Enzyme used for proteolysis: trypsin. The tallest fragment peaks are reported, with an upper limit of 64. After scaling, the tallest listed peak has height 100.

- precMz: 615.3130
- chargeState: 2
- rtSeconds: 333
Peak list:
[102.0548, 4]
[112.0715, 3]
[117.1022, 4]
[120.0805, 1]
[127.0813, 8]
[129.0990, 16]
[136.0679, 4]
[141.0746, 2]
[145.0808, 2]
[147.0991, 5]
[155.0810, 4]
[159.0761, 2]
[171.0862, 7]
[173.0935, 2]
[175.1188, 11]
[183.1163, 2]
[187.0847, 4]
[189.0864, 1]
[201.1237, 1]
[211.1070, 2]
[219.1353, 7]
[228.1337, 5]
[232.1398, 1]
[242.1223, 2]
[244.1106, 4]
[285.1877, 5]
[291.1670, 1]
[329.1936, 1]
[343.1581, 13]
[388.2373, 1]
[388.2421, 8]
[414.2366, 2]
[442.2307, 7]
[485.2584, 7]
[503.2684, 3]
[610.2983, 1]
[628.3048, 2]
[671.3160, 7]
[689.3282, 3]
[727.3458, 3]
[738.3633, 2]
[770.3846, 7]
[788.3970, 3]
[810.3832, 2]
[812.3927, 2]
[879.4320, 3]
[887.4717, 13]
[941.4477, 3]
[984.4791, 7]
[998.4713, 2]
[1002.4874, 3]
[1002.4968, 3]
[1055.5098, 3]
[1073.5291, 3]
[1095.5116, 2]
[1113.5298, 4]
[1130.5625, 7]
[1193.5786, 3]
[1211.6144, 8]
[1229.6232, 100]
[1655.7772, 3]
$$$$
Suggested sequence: VQDVVGEN[+0.9840]GRR (confidence 90%)
Modifications: deamidation on N8 | Chemical formula: C49H84N18O19 | Precursor mass error: -3.7 ppm | Intensity explained: 63% | Bond coverage: 8 of 10 | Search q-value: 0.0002 | Observed mass: 1228.611 Da
Assignments:
imm. E: 102.0548
y1: 175.1188
b2-NH3: 211.1070
b2: 228.1337
b3: 343.1581
y3: 388.2421
a4: 414.2366
b4: 442.2307
y4-H2O: 485.2584
y4: 503.2684
y6-H2O: 671.3160
y6: 689.3282
y7-H2O: 770.3846
y7: 788.3970
y8: 887.4717
y9-H2O: 984.4791
y9: 1002.4968
b10: 1055.5098
y10-NH3: 1113.5298
y10: 1130.5625
precursor: 1229.6232